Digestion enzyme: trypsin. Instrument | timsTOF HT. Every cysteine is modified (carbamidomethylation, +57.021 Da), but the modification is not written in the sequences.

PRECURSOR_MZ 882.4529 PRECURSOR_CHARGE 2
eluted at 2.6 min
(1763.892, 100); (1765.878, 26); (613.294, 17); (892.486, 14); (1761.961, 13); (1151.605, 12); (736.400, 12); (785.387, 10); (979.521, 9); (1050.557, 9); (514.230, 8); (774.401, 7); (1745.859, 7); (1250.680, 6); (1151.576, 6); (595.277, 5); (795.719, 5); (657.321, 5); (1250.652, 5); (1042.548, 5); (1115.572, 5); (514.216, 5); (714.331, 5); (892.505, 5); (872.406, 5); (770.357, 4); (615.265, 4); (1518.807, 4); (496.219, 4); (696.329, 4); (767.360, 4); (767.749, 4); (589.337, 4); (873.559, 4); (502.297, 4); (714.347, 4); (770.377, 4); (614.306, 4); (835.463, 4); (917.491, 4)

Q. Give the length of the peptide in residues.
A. 19 residues in total.

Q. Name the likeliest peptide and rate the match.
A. {"GAGAGAEVTASGVFSDIVR": 0.99}

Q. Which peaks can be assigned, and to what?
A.
502.297  y4
589.337  y5 +S
736.400  y6 +F
835.463  y7 +V
892.486  y8 +G
979.521  y9 +S
1050.557  y10 +A
1151.605  y11 +T
1250.680  y12 +V
514.230  b7
613.294  b8 +V
714.347  b9 +T
785.387  b10 +A
872.406  b11 +S
496.219  b7-H2O
595.277  b8-H2O
696.329  b9-H2O
767.360  b10-H2O
1763.892  prec

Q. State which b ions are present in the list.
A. b7, b8, b9, b10 and b11.

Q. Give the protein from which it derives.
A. Bifunctional aspartate kinase/homoserine dehydrogenase I (D1631_16245, A0A3M7TNP4), residues 796 to 814 (not unique: other genes encoding it, 1).

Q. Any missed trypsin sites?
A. None.

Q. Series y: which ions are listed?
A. y4, y5, y6, y7, y8, y9, y10, y11 and y12.